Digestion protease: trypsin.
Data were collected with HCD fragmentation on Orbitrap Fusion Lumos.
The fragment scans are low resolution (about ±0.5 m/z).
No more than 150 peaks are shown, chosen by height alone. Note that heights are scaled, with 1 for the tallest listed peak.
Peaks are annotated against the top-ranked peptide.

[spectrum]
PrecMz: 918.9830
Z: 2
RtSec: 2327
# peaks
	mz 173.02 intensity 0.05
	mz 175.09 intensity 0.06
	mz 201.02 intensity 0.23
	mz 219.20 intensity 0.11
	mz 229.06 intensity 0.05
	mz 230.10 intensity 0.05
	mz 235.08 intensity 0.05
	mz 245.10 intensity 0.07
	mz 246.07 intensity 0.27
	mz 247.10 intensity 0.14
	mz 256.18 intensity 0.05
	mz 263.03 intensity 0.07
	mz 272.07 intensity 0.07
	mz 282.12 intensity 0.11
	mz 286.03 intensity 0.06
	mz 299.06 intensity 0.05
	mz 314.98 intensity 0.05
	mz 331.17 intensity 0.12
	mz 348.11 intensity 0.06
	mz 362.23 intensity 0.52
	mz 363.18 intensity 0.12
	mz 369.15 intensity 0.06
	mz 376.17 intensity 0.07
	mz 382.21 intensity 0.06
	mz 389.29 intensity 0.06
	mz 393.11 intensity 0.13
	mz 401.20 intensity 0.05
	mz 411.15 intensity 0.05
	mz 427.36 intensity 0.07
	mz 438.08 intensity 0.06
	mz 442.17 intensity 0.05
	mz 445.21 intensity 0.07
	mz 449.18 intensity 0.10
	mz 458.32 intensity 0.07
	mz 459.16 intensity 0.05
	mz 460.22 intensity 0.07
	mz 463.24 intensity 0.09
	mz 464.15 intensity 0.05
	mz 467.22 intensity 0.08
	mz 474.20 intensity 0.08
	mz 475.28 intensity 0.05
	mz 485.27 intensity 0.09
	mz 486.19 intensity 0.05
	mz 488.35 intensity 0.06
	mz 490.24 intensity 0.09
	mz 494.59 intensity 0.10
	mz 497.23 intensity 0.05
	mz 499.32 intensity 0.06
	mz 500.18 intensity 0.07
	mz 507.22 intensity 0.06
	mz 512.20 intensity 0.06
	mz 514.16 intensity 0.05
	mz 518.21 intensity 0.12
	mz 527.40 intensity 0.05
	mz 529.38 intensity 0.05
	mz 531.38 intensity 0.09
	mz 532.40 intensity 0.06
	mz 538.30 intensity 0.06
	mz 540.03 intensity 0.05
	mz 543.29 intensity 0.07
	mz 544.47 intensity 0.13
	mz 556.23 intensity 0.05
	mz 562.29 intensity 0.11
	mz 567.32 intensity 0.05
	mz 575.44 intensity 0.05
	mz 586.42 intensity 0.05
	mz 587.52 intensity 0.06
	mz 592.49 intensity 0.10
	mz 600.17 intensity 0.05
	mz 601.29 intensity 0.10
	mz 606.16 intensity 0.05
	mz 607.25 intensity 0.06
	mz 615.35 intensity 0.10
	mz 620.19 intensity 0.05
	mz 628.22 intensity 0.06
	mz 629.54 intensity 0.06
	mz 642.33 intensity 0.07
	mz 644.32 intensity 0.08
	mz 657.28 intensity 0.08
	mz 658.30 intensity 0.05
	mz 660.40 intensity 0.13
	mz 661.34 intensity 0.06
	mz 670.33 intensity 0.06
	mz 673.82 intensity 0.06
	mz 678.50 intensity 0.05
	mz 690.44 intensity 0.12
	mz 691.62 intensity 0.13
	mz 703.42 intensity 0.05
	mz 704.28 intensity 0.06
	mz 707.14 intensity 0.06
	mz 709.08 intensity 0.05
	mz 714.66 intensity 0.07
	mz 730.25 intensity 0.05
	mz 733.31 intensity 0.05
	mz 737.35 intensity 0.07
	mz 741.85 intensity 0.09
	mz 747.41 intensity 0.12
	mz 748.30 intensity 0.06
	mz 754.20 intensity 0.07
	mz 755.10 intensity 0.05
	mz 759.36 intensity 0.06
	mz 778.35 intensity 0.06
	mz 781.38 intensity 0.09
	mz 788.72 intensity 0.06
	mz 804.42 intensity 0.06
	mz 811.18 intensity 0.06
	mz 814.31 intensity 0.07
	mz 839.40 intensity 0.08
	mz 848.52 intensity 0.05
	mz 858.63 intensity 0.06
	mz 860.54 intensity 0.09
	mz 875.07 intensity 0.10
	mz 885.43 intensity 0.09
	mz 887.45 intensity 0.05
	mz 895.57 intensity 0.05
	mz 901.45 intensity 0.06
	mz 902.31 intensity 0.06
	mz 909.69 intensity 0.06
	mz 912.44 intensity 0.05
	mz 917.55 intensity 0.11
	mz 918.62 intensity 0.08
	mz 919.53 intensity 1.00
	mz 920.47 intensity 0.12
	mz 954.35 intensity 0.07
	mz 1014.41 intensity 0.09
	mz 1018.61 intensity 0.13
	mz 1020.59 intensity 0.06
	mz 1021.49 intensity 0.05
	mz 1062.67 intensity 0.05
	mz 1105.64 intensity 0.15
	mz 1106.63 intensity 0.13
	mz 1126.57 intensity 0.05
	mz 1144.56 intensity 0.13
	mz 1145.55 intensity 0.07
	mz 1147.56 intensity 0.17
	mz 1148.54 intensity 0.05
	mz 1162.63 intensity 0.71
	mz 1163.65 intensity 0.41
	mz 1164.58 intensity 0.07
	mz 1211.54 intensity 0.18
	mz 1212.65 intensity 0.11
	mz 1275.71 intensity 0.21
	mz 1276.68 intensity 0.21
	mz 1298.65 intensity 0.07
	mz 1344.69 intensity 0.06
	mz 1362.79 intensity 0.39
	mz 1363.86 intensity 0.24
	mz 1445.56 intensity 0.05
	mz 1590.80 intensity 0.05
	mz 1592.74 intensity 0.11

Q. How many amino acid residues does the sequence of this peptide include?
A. A total of 18 residues.

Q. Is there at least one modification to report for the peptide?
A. No reportable modification.

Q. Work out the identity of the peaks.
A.
y3: 331.17
y4: 460.22
y5: 531.38
y6: 660.40
y7: 747.41
y8: 860.54
y10: 1018.61
y11: 1105.64
y12: 1162.63
y13: 1275.71
y14: 1362.79
y16: 1590.80
b3: 362.23
b4: 475.28
b5: 562.29
y14-H2O: 1344.69
a2: 219.20
a11: 1062.67
y11-H2O++ or b5-H2O: 544.47
b3 13C: 363.18
y6 13C: 661.34
y7 13C: 748.30
y11 13C: 1106.63
y12 13C: 1163.65
y14 13C: 1363.86

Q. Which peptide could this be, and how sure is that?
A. VFDISIGSTGLSEAEALK (prob. 99%)

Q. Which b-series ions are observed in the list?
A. b3, b4 and b5.